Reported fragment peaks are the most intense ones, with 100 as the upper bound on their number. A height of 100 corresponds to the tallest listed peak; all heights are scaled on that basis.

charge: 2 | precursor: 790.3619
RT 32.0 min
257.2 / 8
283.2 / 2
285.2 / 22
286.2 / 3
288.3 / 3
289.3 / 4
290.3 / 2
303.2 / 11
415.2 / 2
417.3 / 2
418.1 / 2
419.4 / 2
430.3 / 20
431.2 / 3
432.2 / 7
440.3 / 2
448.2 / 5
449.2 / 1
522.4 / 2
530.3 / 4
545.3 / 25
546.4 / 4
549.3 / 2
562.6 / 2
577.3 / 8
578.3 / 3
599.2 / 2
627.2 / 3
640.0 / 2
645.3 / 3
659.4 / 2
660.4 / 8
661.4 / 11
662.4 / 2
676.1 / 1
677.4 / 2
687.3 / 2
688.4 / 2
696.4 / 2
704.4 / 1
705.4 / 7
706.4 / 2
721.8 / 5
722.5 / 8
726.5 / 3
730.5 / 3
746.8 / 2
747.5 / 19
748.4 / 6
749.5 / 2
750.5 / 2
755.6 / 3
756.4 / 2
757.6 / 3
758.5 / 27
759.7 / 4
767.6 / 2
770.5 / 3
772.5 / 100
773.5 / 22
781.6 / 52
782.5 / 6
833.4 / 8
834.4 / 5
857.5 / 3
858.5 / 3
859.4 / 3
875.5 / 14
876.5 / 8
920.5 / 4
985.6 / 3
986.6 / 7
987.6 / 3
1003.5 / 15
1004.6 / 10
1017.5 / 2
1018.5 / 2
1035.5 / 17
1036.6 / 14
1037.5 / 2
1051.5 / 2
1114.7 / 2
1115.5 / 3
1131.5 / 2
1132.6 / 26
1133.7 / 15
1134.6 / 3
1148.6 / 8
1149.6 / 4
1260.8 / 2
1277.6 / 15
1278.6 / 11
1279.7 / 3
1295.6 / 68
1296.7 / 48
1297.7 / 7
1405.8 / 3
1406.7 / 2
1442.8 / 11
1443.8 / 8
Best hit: HFYEQQSDIEQR
Confidence: 99%
Mods: none; Backbone bonds with an ion: 10 of 11; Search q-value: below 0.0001; Source protein: Phosphoglucomutase (pgcA, Q99RE2); Location: 24-35; Species: Staphylococcus aureus; Measured neutral mass: 1578.709 Da
Assignments: {"257.2": "a2", "285.2": "b2", "303.2": "y2", "415.2": "y3-NH3", "430.3": "b3-H2O", "432.2": "y3", "448.2": "b3", "449.2": "b3 isotope", "545.3": "y4", "546.4": "y4 isotope", "549.3": "a4", "577.3": "b4", "578.3": "b4 isotope", "660.4": "y5", "687.3": "b5-H2O", "705.4": "b5", "706.4": "b5 isotope", "747.5": "y6", "748.4": "y6 isotope", "781.6": "precursor-H2O++", "833.4": "b6", "834.4": "b6 isotope", "857.5": "y7-H2O", "875.5": "y7", "876.5": "y7 isotope", "920.5": "b7", "985.6": "y8-H2O", "986.6": "y8-NH3", "987.6": "y8-NH3 isotope", "1003.5": "y8", "1004.6": "y8 isotope", "1017.5": "b8-H2O", "1035.5": "b8", "1115.5": "y9-NH3", "1131.5": "b9-NH3", "1132.6": "y9", "1133.7": "y9 isotope", "1148.6": "b9", "1149.6": "b9 isotope", "1277.6": "b10", "1278.6": "b10 isotope", "1295.6": "y10", "1296.7": "y10 isotope", "1442.8": "y11", "1443.8": "y11 isotope"}

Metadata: Organism: Staphylococcus aureus subsp. aureus str. Newman. Conditions of this sample: strain: Newman; material: cells; medium: chemically defined medium without methionine; treatment: methionine addition after methionine deprivation; dose: 10 mM methionine; time: 240 min after methionine addition; method: Orbitrap Elite, label-free. Digestion protease: trypsin. Precursors were fragmented using CID. Fragment masses are of low resolution, good to about 0.5 m/z.